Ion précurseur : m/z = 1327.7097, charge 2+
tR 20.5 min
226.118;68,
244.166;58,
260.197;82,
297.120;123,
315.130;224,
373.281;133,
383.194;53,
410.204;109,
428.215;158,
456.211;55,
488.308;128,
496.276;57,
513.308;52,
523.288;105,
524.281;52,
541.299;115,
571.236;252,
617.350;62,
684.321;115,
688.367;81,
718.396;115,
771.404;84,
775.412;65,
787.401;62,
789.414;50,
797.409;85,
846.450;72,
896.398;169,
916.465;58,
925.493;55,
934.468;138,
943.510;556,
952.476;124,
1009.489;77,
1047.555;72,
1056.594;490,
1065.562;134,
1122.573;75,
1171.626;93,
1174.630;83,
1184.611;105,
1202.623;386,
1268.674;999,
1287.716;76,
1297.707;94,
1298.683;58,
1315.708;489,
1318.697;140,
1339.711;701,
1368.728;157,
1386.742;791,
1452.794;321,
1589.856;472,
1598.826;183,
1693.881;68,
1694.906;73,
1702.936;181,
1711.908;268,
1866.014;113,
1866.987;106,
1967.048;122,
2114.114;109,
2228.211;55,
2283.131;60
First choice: EGQILFTYLHLAPDLPQTEDLIK, 99%
Elemental formula: C123H192N28O37
Calculated monoisotopic mass: 2653.4003 Da
Mass error: +1.7 ppm
Bonds covered: 19 of 22
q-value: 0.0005
Order taken from the database: E1-Q3, I22-K23
Peak labels:
226.118 → internal PQ
260.197 → y2
297.120 → b3-H2O
315.130 → b3
373.281 → y3
410.204 → b4-H2O
428.215 → b4
456.211 → internal PQTE
488.308 → y4
523.288 → b5-H2O
541.299 → b5
571.236 → internal PQTED
617.350 → y5
684.321 → internal PQTEDL
688.367 → b6
718.396 → y6
771.404 → b7-H2O
789.414 → b7
846.450 → y7
925.493 → y8-H2O
934.468 → b8-H2O
943.510 → y8
952.476 → b8
1047.555 → b9-H2O
1056.594 → y9
1065.562 → b9
1171.626 → y10
1174.630 → a10
1184.611 → b10-H2O
1202.623 → b10
1268.674 → y11
1287.716 → a11
1298.683 → b11-NH3
1315.708 → b11
1318.697 → prec-H2O++
1339.711 → y12
1368.728 → b12-H2O
1386.742 → b12
1452.794 → y13
1589.856 → y14
1598.826 → b14
1693.881 → b15-H2O
1702.936 → y15
1711.908 → b15
1866.014 → y16
1967.048 → y17
2114.114 → y18

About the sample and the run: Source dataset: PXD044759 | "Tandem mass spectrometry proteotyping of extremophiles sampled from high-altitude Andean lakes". Recorded for this sample: organism: unclassified Chromatiaceae bacterium; strain: isolate SS13; material: cells. Protease used: trypsin. Acquisition was done on Q Exactive HF.